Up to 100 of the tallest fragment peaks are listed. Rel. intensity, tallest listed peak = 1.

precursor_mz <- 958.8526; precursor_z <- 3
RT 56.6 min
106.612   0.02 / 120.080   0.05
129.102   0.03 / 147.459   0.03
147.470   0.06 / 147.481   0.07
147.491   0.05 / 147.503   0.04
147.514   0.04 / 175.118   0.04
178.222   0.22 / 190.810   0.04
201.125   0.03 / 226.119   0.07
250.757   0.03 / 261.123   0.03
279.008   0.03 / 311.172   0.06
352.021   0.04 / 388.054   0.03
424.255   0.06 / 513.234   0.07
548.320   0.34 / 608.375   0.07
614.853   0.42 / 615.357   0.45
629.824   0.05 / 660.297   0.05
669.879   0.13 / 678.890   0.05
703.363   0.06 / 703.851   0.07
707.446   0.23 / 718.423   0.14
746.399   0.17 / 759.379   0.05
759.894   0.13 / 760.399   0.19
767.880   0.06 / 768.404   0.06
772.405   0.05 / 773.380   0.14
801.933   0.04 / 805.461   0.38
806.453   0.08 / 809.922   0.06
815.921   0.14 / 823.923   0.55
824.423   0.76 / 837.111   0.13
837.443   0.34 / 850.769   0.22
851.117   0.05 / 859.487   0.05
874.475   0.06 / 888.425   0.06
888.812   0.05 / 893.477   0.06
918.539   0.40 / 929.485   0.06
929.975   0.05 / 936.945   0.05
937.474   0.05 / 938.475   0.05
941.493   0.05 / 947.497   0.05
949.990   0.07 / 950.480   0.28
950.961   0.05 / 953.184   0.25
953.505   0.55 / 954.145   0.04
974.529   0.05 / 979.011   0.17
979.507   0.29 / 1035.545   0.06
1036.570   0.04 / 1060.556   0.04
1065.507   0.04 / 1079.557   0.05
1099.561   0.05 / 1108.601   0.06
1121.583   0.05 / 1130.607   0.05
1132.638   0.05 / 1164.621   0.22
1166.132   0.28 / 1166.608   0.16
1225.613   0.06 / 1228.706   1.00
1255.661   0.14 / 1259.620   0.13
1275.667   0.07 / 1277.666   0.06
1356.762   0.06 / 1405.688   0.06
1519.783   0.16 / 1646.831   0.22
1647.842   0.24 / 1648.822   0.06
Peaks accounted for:
  175.118 y1 +R
  548.320 y4 +PIY
  718.423 y6 +GI
  805.461 y7 +S
  918.539 y8 +I
  1228.706 y11 +PNV
  614.853 y11 2+
  1356.762 y12 +Q
  678.890 y12 2+
  226.119 b3 +PGA
  513.234 b6 +SAE
  660.297 b7 +F
  773.380 b8 +I
  888.425 b9 +D
  629.824 b12 2+ +KLE
  1405.688 b13 +F
  703.363 b13 2+
  759.894 b14 2+ +I
  1646.831 b15 +Q
  823.923 b15 2+
  929.485 b17 2+ +PN
  979.011 b18 2+ +V
  1035.545 b19 2+ +I
  669.879 y12-H2O 2+
  953.184 precursor-NH3 3+
  311.172 int(PNV)
  424.255 int(PNVI)
  120.080 immonium F
  615.357 y11 2+ isotope
  760.399 b14 2+ isotope
  806.453 y7 isotope
  824.423 b15 2+ isotope
  929.975 b17 2+ isotope
  953.505 precursor-NH3 3+ isotope
  979.507 b18 2+ isotope
  1647.842 b15 isotope
  1648.822 b15 2nd isotope
Peptide candidates:
1) PGASAEFIDKLEFIQPNVISGIPIYR (very high, 99%)
Molecular formula: C134H208N32O38
Calculated monoisotopic mass: 2873.5327 Da
Share of listed intensity explained: 60%
Bond coverage: 15 of 25
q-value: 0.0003
Order not shown by the fragments: P1-A3, S4-E6, K10-E12, P16-N17, G21-I22, P23-Y25

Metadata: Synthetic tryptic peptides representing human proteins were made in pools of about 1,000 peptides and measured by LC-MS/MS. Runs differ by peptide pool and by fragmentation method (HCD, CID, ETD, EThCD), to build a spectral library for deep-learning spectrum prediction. Recorded for this sample: run type: standard; material: synthetic tryptic peptide pool. MS instrument: Orbitrap Fusion ETD | fragmentation: HCD. The peptides are synthetic standards.